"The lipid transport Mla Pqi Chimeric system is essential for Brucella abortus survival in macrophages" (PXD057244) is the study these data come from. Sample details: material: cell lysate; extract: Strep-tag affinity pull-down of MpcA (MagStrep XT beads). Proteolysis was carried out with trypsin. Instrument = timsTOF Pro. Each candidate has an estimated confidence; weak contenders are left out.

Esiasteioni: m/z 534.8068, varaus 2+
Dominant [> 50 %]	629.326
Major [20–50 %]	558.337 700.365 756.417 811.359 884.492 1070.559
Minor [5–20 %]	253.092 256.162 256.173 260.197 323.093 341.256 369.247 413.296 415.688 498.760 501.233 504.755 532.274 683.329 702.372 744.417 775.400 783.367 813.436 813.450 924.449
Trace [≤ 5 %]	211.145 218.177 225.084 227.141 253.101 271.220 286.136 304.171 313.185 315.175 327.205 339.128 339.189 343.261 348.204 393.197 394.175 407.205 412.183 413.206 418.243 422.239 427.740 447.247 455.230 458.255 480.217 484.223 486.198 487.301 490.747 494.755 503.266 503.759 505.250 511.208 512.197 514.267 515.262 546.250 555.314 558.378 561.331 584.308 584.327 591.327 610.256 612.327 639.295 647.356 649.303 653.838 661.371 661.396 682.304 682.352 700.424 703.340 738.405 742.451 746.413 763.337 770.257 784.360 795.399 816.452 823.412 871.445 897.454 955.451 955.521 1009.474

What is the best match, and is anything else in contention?
LAAIAPGGAEAK
Chance of being right: 99%

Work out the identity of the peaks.
629.326,y7
700.365,y8
884.492,y10
532.274,y6
256.162,b3
683.329,y8-17
369.247,b4
813.450,y9
341.256,a4
682.352,y8-18
327.205,internal AAIA
955.521,y11
514.267,y6-18
412.183,internal PGGAE

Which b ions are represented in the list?
b3 and b4.

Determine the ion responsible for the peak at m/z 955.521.
m/z: 955.521 | Ion: y11 | Description: the last 11 residues (AAIAPGGAEAK), charge 1+

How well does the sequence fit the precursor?
With a calculated m/z of 534.8060, the error comes to +1.4 ppm.

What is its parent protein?
Omega-amino acid--pyruvate aminotransferase (BruAb2_0307, Q579E4), residues 96 to 107.